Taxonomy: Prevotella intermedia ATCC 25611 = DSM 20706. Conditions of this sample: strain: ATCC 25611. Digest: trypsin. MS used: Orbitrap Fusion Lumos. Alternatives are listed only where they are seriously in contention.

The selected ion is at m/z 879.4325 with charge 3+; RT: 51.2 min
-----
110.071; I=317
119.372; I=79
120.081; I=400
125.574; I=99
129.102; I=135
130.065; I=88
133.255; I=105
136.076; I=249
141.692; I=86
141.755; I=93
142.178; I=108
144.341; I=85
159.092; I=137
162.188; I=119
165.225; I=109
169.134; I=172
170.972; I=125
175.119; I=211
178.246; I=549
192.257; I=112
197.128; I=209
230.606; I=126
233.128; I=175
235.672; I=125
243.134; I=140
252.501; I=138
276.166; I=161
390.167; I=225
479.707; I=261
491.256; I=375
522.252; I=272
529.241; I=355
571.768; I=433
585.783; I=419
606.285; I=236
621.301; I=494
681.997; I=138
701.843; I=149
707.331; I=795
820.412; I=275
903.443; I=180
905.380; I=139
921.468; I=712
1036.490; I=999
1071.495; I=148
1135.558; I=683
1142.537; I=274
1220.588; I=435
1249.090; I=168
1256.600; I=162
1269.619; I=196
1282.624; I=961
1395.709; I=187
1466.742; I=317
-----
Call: VPYEGYGPHGIAIFVDTLTDNTTR [very strong]
Mods: none
Elemental formula: C119H178N30O38
Mass error: -6.1 ppm
Share of listed intensity explained: 64%
Cleavages seen: 14 of 23
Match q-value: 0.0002
Neutral mass: 2635.276 Da
Residues whose order the peaks leave open: V1-P2, Y3-G10, N21-T22
What each peak is:
ion	m/z
imm. H	110.071
imm. F	120.081
imm. Y	136.076
a2+	169.134
y1+	175.119
b2+	197.128
y2+	276.166
int(PYE)	390.167
y4+	491.256
b10++	529.241
b11++	585.783
y5+	606.285
b12++	621.301
y6+	707.331
y7+	820.412
y8+	921.468
y9+	1036.490
y10+	1135.558
y22++	1220.588
y11+	1282.624
y12+	1395.709
y13+	1466.742